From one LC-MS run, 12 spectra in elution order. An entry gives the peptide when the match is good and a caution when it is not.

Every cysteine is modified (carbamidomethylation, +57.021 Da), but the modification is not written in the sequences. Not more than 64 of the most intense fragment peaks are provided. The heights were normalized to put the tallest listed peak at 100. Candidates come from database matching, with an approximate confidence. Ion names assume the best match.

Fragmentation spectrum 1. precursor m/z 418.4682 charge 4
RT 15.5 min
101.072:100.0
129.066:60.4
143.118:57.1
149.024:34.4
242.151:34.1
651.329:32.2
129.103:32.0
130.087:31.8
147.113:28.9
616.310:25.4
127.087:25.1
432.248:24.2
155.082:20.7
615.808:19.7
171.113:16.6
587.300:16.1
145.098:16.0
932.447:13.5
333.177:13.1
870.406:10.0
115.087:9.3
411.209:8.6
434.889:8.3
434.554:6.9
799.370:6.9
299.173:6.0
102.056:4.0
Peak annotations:
147.113 y1
333.177 y3
432.248 y4
932.447 y9
587.300 y11^2+
615.808 y12^2+
651.329 y13^2+
434.554 y13^3+
129.066 b2
129.103 y1-H2O
130.087 y1-NH3
101.072 a2
143.118 int. GI-CO
171.113 int. GI
242.151 int. P[+15.9949]K
299.173 int. GP[+15.9949]K
102.056 imm(E)
434.889 y13^3+ isotope
616.310 y12^2+ isotope
Possible identities:
1. GAAGIAGP[+15.9949]KGDRGDVGEK, probability 40%
2. something unlisted, probability 60%

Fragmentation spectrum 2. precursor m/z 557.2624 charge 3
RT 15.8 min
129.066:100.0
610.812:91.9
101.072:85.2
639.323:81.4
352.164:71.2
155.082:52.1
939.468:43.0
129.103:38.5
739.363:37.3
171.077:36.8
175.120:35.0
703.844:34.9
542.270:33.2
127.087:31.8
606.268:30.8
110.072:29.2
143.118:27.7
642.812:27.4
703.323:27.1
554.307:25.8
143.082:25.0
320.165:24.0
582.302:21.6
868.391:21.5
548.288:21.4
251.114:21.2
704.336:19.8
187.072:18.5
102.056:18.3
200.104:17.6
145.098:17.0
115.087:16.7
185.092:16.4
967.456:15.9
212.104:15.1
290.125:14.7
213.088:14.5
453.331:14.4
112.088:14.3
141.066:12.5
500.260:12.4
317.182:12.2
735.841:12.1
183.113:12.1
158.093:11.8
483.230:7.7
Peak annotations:
175.120 y1
703.323 y7
352.164 y7^2+
642.812 y13^2+
735.841 y15^2+
129.066 b2
200.104 b3
868.391 b10
967.456 b11
158.093 y1-NH3
101.072 a2
939.468 a11
483.230 int. PGRDG
582.302 int. PGRDGV
102.056 imm(E)
112.088 imm(R-NH3)
Possible identities:
1. GAAGEPGRDGVP[+15.9949]GGP[+15.9949]GMR, probability 20%
2. GAAGEPGRDGVPGGP[+15.9949]GM[+15.9949]R, probability 15%
3. something unlisted, probability 65%
Localization is not certain.

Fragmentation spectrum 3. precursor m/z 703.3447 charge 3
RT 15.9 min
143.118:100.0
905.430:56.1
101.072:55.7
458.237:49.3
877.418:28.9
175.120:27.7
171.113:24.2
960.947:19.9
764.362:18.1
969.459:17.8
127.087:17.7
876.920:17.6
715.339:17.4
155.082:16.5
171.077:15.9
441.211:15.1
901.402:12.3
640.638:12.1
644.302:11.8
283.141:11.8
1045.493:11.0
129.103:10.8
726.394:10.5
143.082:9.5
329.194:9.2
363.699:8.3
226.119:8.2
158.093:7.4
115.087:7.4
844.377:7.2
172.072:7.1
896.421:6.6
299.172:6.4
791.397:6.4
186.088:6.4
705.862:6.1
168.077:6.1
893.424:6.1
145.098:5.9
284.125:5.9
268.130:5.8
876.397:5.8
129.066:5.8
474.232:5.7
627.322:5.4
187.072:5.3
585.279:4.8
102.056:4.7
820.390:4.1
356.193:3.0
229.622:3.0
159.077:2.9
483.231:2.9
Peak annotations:
175.120 y1
458.237 y4
229.622 y4^2+
644.302 y6
715.339 y7
844.377 y8
901.402 y9
764.362 y15^2+
876.920 y17^2+
905.430 y18^2+
969.459 y19^2+
171.113 b2
299.172 b3
356.193 b4
158.093 y1-NH3
441.211 y4-NH3
896.421 y18-H2O^2+
960.947 y19-NH3^2+
143.118 a2
127.087 int. GP-CO
129.066 int. AG
143.082 int. GP[+15.9949]-CO
155.082 int. GP
159.077 int. GE-CO
171.077 int. GP[+15.9949]
186.088 int. QG
187.072 int. GE
226.119 int. PQ
283.141 int. QGP
284.125 int. GEP
627.322 int. P[+15.9949]RGDKG
101.072 imm(Q)
102.056 imm(E)
877.418 y17^2+ isotope
Possible identities:
1. GIQGPQGP[+15.9949]RGDKGEAGEPGER, probability 50%
2. GIQGP[+15.9949]QGPRGDKGEAGEPGER, probability 5%
3. something unlisted, probability 45%
Localization is not certain.

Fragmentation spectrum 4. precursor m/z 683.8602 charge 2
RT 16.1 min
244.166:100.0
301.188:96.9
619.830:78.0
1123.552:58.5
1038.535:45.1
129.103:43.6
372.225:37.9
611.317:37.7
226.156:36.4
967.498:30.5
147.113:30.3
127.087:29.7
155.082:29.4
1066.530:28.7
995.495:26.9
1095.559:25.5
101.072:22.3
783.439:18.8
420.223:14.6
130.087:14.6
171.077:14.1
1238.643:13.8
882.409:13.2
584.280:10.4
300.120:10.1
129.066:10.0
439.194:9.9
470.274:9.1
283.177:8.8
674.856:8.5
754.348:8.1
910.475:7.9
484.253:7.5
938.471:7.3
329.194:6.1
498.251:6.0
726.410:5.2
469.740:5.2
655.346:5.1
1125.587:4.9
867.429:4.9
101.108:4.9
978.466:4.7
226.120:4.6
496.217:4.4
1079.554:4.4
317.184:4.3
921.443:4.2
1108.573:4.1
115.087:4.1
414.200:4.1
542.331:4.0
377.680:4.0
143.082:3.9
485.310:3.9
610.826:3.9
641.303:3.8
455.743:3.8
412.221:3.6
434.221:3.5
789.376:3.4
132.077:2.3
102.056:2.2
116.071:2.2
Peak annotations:
147.113 y1
244.166 y2
301.188 y3
372.225 y4
485.310 y5
542.331 y6
726.410 y8
783.439 y9
470.274 y10^2+
1238.643 y13
619.830 y13^2+
655.346 y14^2+
129.066 b2
584.280 b6
641.303 b7
882.409 b10
995.495 b11
498.251 b11^2+
1066.530 b12
1123.552 b13
129.103 y1-H2O
130.087 y1-NH3
226.156 y2-H2O
283.177 y3-H2O
1108.573 y12-NH3
610.826 y13-H2O^2+
611.317 y13-NH3^2+
978.466 b11-NH3
101.072 a2
967.498 a11
1038.535 a12
1095.559 a13
674.856 parent-H2O^2+
127.087 int. GP-CO
143.082 int. P[+15.9949]G-CO
155.082 int. GP
171.077 int. P[+15.9949]G
226.120 int. AGP
300.120 int. P[+15.9949]GE
101.108 imm(K)
102.056 imm(E)
Possible identities:
1. GAP[+15.9949]GERGPSGLAGPK, probability 75%
2. something unlisted, probability 25%

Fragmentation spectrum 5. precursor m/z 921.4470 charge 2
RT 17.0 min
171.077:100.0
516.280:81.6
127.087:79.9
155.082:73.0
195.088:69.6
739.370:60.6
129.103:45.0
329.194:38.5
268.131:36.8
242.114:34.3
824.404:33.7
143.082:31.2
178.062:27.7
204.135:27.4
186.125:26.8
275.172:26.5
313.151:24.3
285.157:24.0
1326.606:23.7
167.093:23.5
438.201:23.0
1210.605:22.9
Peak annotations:
204.135 y2
275.172 y3
516.280 y6
1210.605 y13
739.370 y16^2+
824.404 y18^2+
195.088 b2
1326.606 b14
129.103 y1-H2O
186.125 y2-H2O
167.093 a2
242.114 int. P[+15.9949]GA
268.131 int. P[+15.9949]GP
313.151 int. P[+15.9949]GAA
438.201 int. P[+15.9949]GPP[+15.9949]G
Possible identities:
1. GHP[+15.9949]GPP[+15.9949]GPP[+15.9949]GEQGLP[+15.9949]GAAGK, probability 35%
2. something unlisted, probability 65%

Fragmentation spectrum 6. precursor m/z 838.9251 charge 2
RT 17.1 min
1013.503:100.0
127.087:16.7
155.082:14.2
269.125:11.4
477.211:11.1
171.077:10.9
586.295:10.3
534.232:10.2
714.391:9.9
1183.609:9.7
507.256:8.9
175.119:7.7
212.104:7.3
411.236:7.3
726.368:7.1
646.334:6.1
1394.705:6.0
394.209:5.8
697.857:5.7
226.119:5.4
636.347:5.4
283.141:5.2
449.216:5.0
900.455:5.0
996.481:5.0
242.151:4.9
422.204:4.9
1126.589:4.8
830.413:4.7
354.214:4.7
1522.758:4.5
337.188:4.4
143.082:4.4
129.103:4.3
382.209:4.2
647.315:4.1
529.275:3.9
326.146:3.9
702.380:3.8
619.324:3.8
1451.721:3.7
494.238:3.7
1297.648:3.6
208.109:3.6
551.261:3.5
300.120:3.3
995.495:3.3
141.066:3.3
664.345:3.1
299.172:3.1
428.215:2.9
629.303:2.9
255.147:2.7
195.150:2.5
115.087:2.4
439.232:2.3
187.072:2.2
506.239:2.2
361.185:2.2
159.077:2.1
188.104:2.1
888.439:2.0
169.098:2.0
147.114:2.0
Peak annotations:
175.119 y1
361.185 y3
529.275 y5
586.295 y6
714.391 y7
900.455 y9
1013.503 y10
507.256 y10^2+
1126.589 y11
1183.609 y12
1297.648 y13
1394.705 y14
697.857 y14^2+
1451.721 y15
726.368 y15^2+
1522.758 y16
155.082 b2
226.119 b3
283.141 b4
494.238 b6
551.261 b7
664.345 b8
995.495 y10-H2O
996.481 y10-NH3
208.109 b3-H2O
477.211 b6-NH3
534.232 b7-NH3
646.334 b8-H2O
647.315 b8-NH3
127.087 a2
255.147 a4
636.347 a8
830.413 parent-NH3^2+
143.082 int. P[+15.9949]G-CO
159.077 int. GE-CO
169.098 int. PA
171.077 int. P[+15.9949]G
187.072 int. GE
212.104 int. PN
269.125 int. GPN
300.120 int. P[+15.9949]GE
326.146 int. GPNG
354.214 int. KGPA
382.209 int. PNGI
428.215 int. P[+15.9949]GEK
Possible identities:
1. GPAGPNGIP[+15.9949]GEKGPAGER, probability 90%
Modified residues: oxidation on P9; Matched intensity: 84%; Cleavages seen: 13 of 17; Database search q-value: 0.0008; Source protein: Collagen alpha-1(III) chain (COL3A1, P02461)

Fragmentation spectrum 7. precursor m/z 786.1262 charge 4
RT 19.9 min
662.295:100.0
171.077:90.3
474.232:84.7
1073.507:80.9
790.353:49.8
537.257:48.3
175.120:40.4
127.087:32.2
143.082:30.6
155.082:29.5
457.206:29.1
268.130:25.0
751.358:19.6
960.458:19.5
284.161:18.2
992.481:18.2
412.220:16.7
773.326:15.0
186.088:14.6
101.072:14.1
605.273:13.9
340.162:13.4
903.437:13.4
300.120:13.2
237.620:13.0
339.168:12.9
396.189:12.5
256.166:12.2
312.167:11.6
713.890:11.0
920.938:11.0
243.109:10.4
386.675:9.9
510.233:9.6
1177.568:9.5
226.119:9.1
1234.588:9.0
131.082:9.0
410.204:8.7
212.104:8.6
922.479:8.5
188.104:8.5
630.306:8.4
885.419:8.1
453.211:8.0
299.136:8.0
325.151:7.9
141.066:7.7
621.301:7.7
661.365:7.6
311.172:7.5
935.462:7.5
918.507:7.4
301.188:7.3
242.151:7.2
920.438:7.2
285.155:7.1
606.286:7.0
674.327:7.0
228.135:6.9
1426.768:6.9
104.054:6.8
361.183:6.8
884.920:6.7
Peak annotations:
175.120 y1
361.183 y3
474.232 y4
237.620 y4^2+
605.273 y5
662.295 y6
790.353 y7
903.437 y8
960.458 y9
1073.507 y10
537.257 y10^2+
186.088 b3
243.109 b4
340.162 b5
453.211 b6
510.233 b7
1177.568 b15
1234.588 b16
674.327 b17^2+
751.358 b19^2+
884.920 b22^2+
920.438 b23^2+
457.206 y4-NH3
773.326 y7-NH3
386.675 y7-H2O^2+
885.419 y8-H2O
312.167 a5
127.087 int. GP-CO
143.082 int. AA
155.082 int. GP
171.077 int. P[+15.9949]G
226.119 int. AGP
242.151 int. LQ
268.130 int. GPP[+15.9949]
284.161 int. P[+15.9949]GL
300.120 int. P[+15.9949]GE
325.151 int. GPP[+15.9949]G
339.168 int. AGPP[+15.9949]
410.204 int. P[+15.9949]PGAA
412.220 int. P[+15.9949]GLQ
101.072 imm(Q)
104.054 imm(M)
920.938 b23^2+ isotope
Possible identities:
1. GGAGPP[+15.9949]GPEGGKGAAGP[+15.9949]PGP[+15.9949]PGAAGTP[+15.9949]GLQGMP[+15.9949]GER, probability 45%
2. GGAGP[+15.9949]PGPEGGKGAAGP[+15.9949]PGPP[+15.9949]GAAGTP[+15.9949]GLQGMP[+15.9949]GER, probability 15%
3. GGAGP[+15.9949]PGPEGGKGAAGPP[+15.9949]GP[+15.9949]PGAAGTP[+15.9949]GLQGMP[+15.9949]GER, probability 10%
4. something unlisted, probability 30%
Localization is not certain.

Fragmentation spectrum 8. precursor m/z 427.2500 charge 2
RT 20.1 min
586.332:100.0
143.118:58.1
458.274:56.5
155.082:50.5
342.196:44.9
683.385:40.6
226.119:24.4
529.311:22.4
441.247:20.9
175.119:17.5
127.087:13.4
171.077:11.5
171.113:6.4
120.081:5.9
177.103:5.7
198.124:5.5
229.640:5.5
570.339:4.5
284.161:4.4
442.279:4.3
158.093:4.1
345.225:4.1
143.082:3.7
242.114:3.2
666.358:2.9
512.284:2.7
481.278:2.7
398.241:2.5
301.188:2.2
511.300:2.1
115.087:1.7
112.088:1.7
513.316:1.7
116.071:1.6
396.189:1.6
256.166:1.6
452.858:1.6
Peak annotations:
175.119 y1
345.225 y3
458.274 y4
229.640 y4^2+
529.311 y5
586.332 y6
683.385 y7
342.196 y7^2+
171.113 b2
158.093 y1-NH3
441.247 y4-NH3
512.284 y5-NH3
666.358 y7-NH3
143.118 a2
127.087 int. PG-CO
143.082 int. P[+15.9949]G-CO
155.082 int. PG
171.077 int. P[+15.9949]G
226.119 int. PGA
242.114 int. GAP[+15.9949]
284.161 int. P[+15.9949]GL
396.189 int. PGAP[+15.9949]G
112.088 imm(R-NH3)
Possible identities:
1. GLPGAP[+15.9949]GLR, probability 75%
2. something unlisted, probability 25%

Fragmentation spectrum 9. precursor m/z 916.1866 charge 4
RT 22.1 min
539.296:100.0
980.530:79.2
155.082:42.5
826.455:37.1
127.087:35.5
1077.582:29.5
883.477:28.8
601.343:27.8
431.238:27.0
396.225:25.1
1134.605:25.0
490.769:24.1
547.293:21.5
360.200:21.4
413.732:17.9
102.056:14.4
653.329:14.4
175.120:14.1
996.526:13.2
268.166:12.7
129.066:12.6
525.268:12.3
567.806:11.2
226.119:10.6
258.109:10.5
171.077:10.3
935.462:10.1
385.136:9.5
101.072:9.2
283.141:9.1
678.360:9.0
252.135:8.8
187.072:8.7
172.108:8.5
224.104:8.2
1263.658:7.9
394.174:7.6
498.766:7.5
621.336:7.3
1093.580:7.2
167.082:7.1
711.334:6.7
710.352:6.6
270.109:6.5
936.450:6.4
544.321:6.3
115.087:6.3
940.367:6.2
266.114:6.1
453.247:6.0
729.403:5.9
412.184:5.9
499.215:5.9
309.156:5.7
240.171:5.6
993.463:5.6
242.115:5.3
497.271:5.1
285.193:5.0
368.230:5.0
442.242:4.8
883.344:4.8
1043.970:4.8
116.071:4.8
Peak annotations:
175.120 y1
360.200 y3
431.238 y4
544.321 y5
601.343 y6
729.403 y7
826.455 y8
413.732 y8^2+
883.477 y9
442.242 y9^2+
980.530 y10
490.769 y10^2+
1077.582 y11
539.296 y11^2+
1134.605 y12
567.806 y12^2+
1263.658 y13
129.066 b2
258.109 b3
412.184 b5
525.268 b6
653.329 b7
710.352 b8
935.462 b11
1043.970 b23^2+
394.174 b5-H2O
101.072 a2
497.271 a6
127.087 int. PG-CO
155.082 int. PG
171.077 int. P[+15.9949]G
187.072 int. GE
224.104 int. GPS-H2O
226.119 int. PQ
242.115 int. GPS
252.135 int. GPP
268.166 int. PGL
270.109 int. PGD
283.141 int. QGP
309.156 int. GPPG
385.136 int. PGDD
396.225 int. PGLQ
453.247 int. PGLQG
499.215 int. PSGAEG
102.056 imm(E)
Possible identities:
1. AGEPGLQGPAGPP[+15.9949]GEKGEPGDDGPSGAEGPPGPQGLAGQR, probability 35%
2. AGEPGLQGPAGPPGEKGEP[+15.9949]GDDGPSGAEGPPGPQGLAGQR, probability 35%
3. something unlisted, probability 30%
Localization is not certain.

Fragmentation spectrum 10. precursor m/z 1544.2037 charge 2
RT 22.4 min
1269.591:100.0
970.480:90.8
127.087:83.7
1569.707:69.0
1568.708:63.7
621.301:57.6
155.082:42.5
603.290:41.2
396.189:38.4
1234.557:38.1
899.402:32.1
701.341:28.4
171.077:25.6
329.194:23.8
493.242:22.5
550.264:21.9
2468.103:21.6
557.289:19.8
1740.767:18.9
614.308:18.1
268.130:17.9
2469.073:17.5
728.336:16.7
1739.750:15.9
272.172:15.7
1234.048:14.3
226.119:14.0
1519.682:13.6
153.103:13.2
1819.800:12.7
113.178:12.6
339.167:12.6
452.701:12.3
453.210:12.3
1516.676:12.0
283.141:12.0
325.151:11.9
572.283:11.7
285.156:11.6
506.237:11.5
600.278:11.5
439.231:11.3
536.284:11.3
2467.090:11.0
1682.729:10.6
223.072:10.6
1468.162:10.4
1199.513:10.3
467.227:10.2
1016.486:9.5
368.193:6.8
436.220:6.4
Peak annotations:
272.172 y2
329.194 y3
557.289 y5
614.308 y6
701.341 y7
970.480 y10
1269.591 y13
1568.708 y16
2467.090 y25
1234.048 y25^2+
155.082 b2
268.130 b3
325.151 b4
493.242 b6
550.264 b7
621.301 b8
1016.486 b12
1519.682 b17
603.290 b8-H2O
127.087 a2
171.077 int. P[+15.9949]G
226.119 int. PQ
283.141 int. GPQ
339.167 int. P[+15.9949]GPA
396.189 int. P[+15.9949]GPQ
436.220 int. PP[+15.9949]GPA
453.210 int. P[+15.9949]GPQG
467.227 int. P[+15.9949]GPAGA
600.278 int. P[+15.9949]GPQGF
1234.557 y25^2+ isotope
1569.707 y16 isotope
2468.103 y25 isotope
Possible identities:
1. GPP[+15.9949]GPAGAP[+15.9949]GPQGFQGNP[+15.9949]GEP[+15.9949]GEP[+15.9949]GVSGPMGPR, probability 60%
2. GP[+15.9949]PGPAGAP[+15.9949]GPQGFQGNP[+15.9949]GEP[+15.9949]GEP[+15.9949]GVSGPMGPR, probability 5%
3. something unlisted, probability 35%
Localization is not certain.

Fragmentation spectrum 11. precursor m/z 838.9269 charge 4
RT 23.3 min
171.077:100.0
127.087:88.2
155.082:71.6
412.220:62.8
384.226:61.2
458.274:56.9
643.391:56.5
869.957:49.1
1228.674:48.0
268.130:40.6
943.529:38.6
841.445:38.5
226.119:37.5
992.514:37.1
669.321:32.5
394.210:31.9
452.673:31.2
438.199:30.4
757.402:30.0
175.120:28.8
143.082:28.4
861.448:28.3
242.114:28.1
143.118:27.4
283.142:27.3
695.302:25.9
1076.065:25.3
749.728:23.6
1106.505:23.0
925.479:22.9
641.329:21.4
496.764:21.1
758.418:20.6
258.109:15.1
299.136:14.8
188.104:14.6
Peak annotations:
175.120 y1
458.274 y4
643.391 y6
758.418 y7
943.529 y9
1228.674 y12
757.402 y15^2+
841.445 y17^2+
869.957 y18^2+
749.728 y23^3+
155.082 b2
242.114 b3
299.136 b4
412.220 b5
669.321 b8
1106.505 b13
861.448 y18-NH3^2+
925.479 y19-NH3^2+
394.210 b5-H2O
127.087 a2
384.226 a5
641.329 a8
143.082 int. P[+15.9949]G-CO
171.077 int. P[+15.9949]G
226.119 int. GPA
258.109 int. P[+15.9949]GS
268.130 int. P[+15.9949]GP
283.142 int. QGP
438.199 int. P[+15.9949]GPP[+15.9949]G
Possible identities:
1. GPSGLP[+15.9949]GSP[+15.9949]GPP[+15.9949]GPP[+15.9949]GIQGPAGLDGLDGKDGKP[+15.9949]GLR, probability 30%
2. something unlisted, probability 70%

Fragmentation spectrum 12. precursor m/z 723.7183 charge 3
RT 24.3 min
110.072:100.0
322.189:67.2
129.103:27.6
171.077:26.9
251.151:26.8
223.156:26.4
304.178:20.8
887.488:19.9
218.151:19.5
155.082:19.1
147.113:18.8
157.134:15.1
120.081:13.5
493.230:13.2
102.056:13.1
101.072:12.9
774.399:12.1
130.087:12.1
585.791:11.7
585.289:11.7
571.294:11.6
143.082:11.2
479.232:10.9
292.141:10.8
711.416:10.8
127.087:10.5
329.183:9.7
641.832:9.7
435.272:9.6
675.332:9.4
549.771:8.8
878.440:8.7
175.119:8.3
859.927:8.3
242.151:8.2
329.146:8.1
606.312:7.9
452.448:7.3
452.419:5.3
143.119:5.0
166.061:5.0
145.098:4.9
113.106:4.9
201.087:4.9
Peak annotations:
147.113 y1
218.151 y2
675.332 y6
774.399 y7
887.488 y8
322.189 b3
435.272 b4
878.440 b8
585.289 b11^2+
641.832 b12^2+
129.103 y1-H2O
130.087 y1-NH3
329.183 y3-NH3
304.178 b3-H2O
157.134 a2
127.087 int. GP-CO
155.082 int. GP
201.087 int. AE
223.156 int. IH-CO
242.151 int. IQ
251.151 int. IH
292.141 int. GPH
329.146 int. QAE
101.072 imm(Q)
102.056 imm(E)
110.072 imm(H)
585.791 b11^2+ isotope
Possible identities:
1. AIHIQAEN[+0.9840]GPHLLVEAEQAK, probability 85%
2. AIHIQ[+0.9840]AENGPHLLVEAEQAK, probability 5%
Localization is not certain.
Modified residues: deamidation on N8; Matched intensity: 76%; Cleavages seen: 9 of 19; Source protein: Hyaluronan and proteoglycan link protein 1 (HAPLN1, P10915)

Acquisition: The sample material stems from Homo sapiens. Sample details: material: articular cartilage; extract: superficial zone. The peptides come from proteins digested with trypsin. Run on Q Exactive.